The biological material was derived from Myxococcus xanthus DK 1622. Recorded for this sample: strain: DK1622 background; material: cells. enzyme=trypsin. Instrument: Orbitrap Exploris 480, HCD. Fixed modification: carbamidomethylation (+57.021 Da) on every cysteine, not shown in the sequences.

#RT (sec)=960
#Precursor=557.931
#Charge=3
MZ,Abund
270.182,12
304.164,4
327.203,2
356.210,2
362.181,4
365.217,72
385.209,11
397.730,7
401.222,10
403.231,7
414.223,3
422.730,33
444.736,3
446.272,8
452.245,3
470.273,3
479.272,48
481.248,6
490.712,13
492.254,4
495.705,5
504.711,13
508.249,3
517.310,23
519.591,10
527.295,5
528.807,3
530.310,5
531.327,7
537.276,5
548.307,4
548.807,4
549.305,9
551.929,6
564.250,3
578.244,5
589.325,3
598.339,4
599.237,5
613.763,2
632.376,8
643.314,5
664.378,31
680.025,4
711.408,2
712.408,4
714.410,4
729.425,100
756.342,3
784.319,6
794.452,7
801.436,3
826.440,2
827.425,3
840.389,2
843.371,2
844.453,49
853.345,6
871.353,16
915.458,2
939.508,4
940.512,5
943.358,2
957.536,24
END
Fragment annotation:
- y6, 664.378
- y5, 517.310
- b9, 871.353
- b10++, 504.711
- y15+++, 519.591
- y7++, 401.222
- y4, 446.272
- y14+++, 481.248
- b8, 784.319
- prec-H2O+++, 551.929
- b9-H2O, 853.345
- b11++, 578.244
- y11++, 537.276
- b10-H2O++, 495.705
- y13++, 643.314
- b5, 599.237
- y8++, 444.736
- y7, 801.436
- b12++, 613.763
Proposed peptide: DDRPDGGASHFASAIR
Certainty: 90%
Elemental formula: C69H106N24O25
Theoretical neutral mass: 1670.7761 Da
Intensity explained: 25%
Backbone bonds with an ion: 9 of 15
Species: Myxococcus xanthus